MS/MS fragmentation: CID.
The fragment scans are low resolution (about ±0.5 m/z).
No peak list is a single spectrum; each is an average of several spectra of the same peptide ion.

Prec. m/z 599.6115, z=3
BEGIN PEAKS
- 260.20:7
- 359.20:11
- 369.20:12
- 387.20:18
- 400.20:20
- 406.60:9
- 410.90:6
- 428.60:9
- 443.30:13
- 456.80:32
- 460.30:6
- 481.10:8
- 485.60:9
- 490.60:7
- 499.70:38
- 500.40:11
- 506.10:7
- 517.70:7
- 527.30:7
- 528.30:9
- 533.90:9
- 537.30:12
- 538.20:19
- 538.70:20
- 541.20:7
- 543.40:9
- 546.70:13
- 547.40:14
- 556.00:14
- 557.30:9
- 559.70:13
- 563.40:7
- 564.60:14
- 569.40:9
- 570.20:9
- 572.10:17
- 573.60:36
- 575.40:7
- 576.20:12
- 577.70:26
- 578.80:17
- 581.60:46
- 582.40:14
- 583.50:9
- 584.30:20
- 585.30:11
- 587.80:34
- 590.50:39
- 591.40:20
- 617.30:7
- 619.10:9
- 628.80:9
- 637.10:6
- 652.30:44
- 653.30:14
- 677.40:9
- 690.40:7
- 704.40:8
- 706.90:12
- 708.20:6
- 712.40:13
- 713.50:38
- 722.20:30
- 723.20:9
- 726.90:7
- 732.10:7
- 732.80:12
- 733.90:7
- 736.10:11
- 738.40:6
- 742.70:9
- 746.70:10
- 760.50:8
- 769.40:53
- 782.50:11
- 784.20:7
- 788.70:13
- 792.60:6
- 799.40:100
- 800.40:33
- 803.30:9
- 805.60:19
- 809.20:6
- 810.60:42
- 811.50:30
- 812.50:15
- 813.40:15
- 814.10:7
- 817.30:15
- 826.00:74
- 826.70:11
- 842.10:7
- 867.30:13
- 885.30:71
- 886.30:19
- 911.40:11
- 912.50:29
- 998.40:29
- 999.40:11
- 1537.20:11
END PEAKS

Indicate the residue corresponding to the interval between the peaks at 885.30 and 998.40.
The spacing comes out at 113.10. That corresponds to leucine or isoleucine (L/I), residue mass 113.08.

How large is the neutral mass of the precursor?
Evaluating 3 × (m/z − 1.00728) gives 1795.813 Da.

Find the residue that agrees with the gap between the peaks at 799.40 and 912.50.
The distance between the peaks is 113.10, which fits the residue mass of leucine or isoleucine (L/I), 113.08.

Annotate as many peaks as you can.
{"y2": 260.20, "y4": 537.30, "y5": 652.30, "y6": 799.40, "y6(2+)": 400.20, "y7": 912.50, "y7(2+)": 456.80, "y8(2+)": 538.20, "y13(2+)": 842.10, "b4": 359.20, "b7": 722.20, "b8": 885.30, "b8(2+)": 443.30, "b9": 998.40, "b9(2+)": 499.70, "b10(2+)": 573.60, "b13(2+)": 769.40, "b14(2+)": 826.00, "b8-H2O": 867.30, "b9-H2O(2+)": 490.60, "b13-H2O(2+)": 760.50, "y5 13C": 653.30, "b7 13C": 723.20, "y6 13C": 800.40, "b8 13C": 886.30, "b9 13C": 999.40}

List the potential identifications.
* GGPM[Oxidation]DTFYLFDNYIK | 99%

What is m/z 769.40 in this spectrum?
m/z 769.40 is identified as b13(2+), representing the first 13 residues (GGPMDTFYLFDNY), charge 2+.

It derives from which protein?
Carbamoyl phosphate synthase arginine-specific small chain (arg5, O60060), residues 390 to 404.

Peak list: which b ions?
b4, b7, b8, b9, b10, b13 and b14.